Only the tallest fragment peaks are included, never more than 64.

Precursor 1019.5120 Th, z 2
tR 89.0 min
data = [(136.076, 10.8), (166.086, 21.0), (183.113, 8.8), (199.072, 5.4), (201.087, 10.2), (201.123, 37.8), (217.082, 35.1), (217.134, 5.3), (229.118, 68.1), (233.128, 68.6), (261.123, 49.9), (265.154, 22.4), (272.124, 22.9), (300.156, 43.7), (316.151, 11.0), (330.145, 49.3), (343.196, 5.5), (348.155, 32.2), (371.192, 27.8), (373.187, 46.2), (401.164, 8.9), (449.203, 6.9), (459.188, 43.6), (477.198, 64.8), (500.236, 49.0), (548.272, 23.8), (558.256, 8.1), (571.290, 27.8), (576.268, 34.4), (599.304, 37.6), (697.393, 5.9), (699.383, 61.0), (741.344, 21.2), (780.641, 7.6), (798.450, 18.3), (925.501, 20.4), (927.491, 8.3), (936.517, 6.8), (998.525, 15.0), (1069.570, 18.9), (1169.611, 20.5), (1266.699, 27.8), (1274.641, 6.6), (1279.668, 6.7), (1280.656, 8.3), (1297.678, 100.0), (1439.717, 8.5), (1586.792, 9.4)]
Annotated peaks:
166.086	y(1) +F
265.154	y(2) +V
741.344	y(6)
1439.717	y(12)
229.118	b(2) +VE
300.156	b(3) +A
371.192	b(4) +A
500.236	b(5) +E
599.304	b(6) +V
925.501	b(9) +KPT
1169.611	b(11) +PF
1297.678	b(12) +Q
1279.668	b(12)-H2O
1280.656	b(12)-NH3
201.123	a(2)
343.196	a(4)
199.072	internal SE-H2O
201.087	internal EA
217.082	internal SE
233.128	internal PY-CO
261.123	internal PY
272.124	internal EAA
316.151	internal SEV
330.145	internal PYS-H2O
348.155	internal PYS
373.187	internal PFQ
401.164	internal EAAE
477.198	internal PYSE
571.290	internal PTPFQ
576.268	internal PYSEV
136.076	immonium Y
Best candidate: VEAAEVKPTPFQPYSEVF
Assignment confidence: very high
PTMs: none
Molecular formula: C96H140N20O29
Theoretical neutral mass: 2037.0095 Da
Precursor error: -0.0 ppm
Bonds covered: 10 of 17
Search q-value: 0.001
Neutral mass: 2037.009 Da
Specificity: one end was not made by the enzyme

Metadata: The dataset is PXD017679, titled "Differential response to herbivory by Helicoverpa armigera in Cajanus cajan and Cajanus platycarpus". This sample is of Cajanus cajan origin. Sample conditions: material: leaf. Protease used: trypsin. Note that the instrument was Q Exactive HF.